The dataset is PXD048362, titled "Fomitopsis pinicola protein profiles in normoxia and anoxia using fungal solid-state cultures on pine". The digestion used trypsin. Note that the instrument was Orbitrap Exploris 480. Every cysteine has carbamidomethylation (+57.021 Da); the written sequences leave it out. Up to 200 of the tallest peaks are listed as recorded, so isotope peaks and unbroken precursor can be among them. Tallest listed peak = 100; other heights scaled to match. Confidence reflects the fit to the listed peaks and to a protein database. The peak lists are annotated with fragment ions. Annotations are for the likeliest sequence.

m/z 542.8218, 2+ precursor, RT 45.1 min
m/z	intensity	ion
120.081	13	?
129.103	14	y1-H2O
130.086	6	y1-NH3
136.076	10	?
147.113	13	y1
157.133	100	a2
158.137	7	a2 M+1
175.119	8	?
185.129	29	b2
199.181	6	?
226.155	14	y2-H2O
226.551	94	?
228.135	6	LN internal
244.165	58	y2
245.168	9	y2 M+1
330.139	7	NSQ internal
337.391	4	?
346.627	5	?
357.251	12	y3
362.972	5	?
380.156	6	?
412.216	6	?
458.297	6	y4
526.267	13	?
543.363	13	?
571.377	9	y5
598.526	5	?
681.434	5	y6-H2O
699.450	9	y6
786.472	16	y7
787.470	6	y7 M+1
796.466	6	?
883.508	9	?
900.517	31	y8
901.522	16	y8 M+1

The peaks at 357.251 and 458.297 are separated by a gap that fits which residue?
Spacing 101.046 -> threonine (T), residue mass 101.048.

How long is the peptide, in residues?
The peptide has 10 residues.

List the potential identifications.
ALNSQLTLPK [0.99]

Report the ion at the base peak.
m/z 157.133 is due to a2, that is, the first 2 residues (AL), charge 1+, minus CO.